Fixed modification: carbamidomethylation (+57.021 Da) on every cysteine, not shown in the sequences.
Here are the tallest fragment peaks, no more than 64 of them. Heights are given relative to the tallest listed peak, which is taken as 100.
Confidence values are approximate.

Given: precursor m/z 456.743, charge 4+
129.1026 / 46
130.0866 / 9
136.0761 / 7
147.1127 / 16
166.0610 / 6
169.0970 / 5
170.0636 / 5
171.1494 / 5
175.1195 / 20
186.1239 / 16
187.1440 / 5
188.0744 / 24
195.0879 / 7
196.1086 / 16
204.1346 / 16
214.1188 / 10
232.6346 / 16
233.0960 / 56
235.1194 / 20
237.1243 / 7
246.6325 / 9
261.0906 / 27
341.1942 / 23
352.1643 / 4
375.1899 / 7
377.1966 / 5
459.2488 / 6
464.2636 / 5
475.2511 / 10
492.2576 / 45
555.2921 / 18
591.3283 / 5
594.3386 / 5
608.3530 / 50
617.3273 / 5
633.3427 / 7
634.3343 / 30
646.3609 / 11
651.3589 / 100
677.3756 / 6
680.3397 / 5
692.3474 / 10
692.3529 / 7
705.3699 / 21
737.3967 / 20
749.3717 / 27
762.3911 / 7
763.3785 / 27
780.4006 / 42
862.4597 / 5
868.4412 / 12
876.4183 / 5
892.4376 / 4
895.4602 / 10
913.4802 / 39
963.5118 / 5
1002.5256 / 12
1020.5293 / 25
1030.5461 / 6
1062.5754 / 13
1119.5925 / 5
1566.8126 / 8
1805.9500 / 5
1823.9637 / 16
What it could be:
- (fo)-TKPHVNVGTIGHVDHGK, 0.60
- TK(fo)PHVNVGTIGHVDHGK, 0.15
- T(fo)KPHVNVGTIGHVDHGK, 0.15
Positional isomers that this scan does not fully resolve.
Observed mass: 1822.943 Da
Fragment annotation for the leading candidate:
y1-H2O 129.10
y1-NH3 130.09
y1 147.11
b3-H2O++ 169.10
y2-H2O 186.12
y2 204.13
b4++ 246.63
y3 341.19
internal HVD 352.16
y7++ 375.19
a4 464.26
b4 492.26
y5 555.29
b5 591.33
y12++ 617.33
a6 677.38
y6 692.35
b6 705.37
y7 749.37
y8 862.46
y9 963.51
y10-H2O 1002.53
y10 1020.53
y11 1119.59
y15 1566.81
prec 1823.96

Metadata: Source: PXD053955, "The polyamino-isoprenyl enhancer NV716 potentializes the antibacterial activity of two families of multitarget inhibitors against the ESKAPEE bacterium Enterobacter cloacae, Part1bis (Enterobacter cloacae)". The sample material stems from Enterobacter cloacae. The protease here was trypsin. The instrument in this experiment was Q Exactive Plus. Fragment peaks have been charge-reduced to 1+ wherever their charge could be determined.